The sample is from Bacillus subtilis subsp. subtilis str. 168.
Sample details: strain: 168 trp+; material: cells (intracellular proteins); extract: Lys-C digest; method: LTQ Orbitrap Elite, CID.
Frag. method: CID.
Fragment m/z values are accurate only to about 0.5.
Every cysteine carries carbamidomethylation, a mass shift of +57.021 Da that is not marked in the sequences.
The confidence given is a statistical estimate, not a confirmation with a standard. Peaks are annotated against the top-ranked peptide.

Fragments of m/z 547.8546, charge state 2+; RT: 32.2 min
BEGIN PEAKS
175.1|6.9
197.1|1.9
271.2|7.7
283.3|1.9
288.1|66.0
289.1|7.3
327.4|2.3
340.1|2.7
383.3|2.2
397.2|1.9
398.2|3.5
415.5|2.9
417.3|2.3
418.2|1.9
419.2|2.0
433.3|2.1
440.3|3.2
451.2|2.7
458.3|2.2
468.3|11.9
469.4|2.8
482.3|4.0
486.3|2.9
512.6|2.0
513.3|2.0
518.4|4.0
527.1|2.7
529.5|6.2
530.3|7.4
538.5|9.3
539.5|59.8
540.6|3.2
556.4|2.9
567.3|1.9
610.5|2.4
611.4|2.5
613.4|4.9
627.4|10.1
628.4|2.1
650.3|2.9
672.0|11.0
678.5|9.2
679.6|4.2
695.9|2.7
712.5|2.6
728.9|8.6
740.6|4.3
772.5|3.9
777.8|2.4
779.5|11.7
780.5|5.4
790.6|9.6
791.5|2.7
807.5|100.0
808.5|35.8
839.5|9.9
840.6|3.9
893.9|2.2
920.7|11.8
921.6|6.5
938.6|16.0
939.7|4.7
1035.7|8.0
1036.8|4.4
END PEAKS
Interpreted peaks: 175.1 (y1) | 271.2 (y2-NH3) | 288.1 (y2) | 417.3 (y3) | 440.3 (a4) | 451.2 (b4-NH3) | 468.3 (b4) | 469.4 (b4 iso1) | 513.3 (y4-NH3) | 530.3 (y4) | 627.4 (y5) | 628.4 (y5 iso1) | 678.5 (b6) | 679.6 (b6 iso1) | 740.6 (y6) | 779.5 (a7) | 790.6 (b7-NH3) | 791.5 (b7-NH3 iso1) | 807.5 (b7) | 808.5 (b7 iso1) | 839.5 (y7) | 840.6 (y7 iso1) | 920.7 (b8) | 938.6 (y8) | 939.7 (y8 iso1)
Sequence: RVVIPIELR
Confidence in the match: 0.99
Not ruled out: none close
Modifications: none
Calculated monoisotopic mass: 1093.6972 Da
Precursor mass error: -2.3 ppm
Backbone bonds with an ion: 8 of 8
Source protein: Transition state regulatory protein AbrB (abrB, P08874)
Location: 17-25
Termini: one end was not made by the enzyme
Residues whose order the peaks leave open: none